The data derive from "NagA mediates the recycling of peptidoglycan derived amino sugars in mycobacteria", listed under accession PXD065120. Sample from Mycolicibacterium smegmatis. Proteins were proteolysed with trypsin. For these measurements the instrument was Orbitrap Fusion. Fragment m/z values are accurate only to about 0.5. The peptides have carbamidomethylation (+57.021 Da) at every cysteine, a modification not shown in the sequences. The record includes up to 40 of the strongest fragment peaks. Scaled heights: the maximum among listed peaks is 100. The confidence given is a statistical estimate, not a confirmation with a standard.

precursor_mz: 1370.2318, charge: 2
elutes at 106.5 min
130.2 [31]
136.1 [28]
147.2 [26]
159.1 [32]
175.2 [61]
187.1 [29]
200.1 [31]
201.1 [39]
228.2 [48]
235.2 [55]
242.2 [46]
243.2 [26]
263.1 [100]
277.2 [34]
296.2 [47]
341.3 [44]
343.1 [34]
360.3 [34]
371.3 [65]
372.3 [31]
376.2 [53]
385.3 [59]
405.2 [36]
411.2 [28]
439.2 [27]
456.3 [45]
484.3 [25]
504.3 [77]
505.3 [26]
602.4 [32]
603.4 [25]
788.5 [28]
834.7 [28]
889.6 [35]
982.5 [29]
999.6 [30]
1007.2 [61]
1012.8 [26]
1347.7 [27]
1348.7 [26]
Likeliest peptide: LTVAVQDPDSLRPFADLIADELNVK
Estimated confidence: 0.90
Not ruled out: nothing close
Modified residues: none
Chemical formula: C122H199N31O40
Theoretical neutral mass: 2738.4491 Da
Error: -0.0 ppm
Explained intensity: 31%
Bonds covered: 8 of 24
From protein: Isoleucine--tRNA ligase (ileS, A0QX46)
Protein positions: 841-865
Taxon: Mycolicibacterium smegmatis
Neutral mass: 2738.449 Da
Stretches of unproven order: L1-A4, Q6-D7, P8-P13, F14-I18, A19-D20, E21-L22, N23-V24
Fragment matches: y(1) 147.2 | a(2) 187.1 | y(2)-H2O 228.2 | b(3)-H2O 296.2 | y(3) 360.3 | b(4) 385.3 | a(5) or y(4)-NH3 456.3 | b(5) 484.3 | y(5) 602.4 | y(7) 788.5 | y(18)^2 1007.2 | y(12) 1347.7 | y(12) isotope 1348.7